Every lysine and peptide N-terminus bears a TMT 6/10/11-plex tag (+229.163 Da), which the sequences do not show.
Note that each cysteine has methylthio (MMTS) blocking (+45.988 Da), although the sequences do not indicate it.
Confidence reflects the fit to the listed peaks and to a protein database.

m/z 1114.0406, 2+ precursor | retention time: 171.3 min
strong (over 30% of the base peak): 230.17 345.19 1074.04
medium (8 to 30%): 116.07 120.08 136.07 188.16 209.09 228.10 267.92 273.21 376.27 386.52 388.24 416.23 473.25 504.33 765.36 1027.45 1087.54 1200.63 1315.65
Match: DAGYEFDICFTSVQK, probability 99%
Modified residues: only the fixed ones; Monoisotopic mass: 2226.0743 Da; Explained intensity: 75%; Residues the ladder does not order: Y4-E5, C9-V13
Ions assigned: 376.27 y(1); 504.33 y(2); 1087.54 y(7); 1200.63 y(8); 1315.65 y(9); 345.19 b(1); 416.23 b(2); 473.25 b(3); 765.36 b(5); 1027.45 b(7); 388.24 a(2); 120.08 immonium F; 136.07 immonium Y; 230.17 intact tag

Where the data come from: Organisms in this study: Mus musculus and Rattus norvegicus. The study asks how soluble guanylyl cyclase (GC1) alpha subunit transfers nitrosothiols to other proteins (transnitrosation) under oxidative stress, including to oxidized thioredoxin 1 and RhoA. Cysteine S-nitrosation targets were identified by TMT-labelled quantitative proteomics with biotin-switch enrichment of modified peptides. Digestion was done with trypsin. Note that the instrument was Q Exactive HF.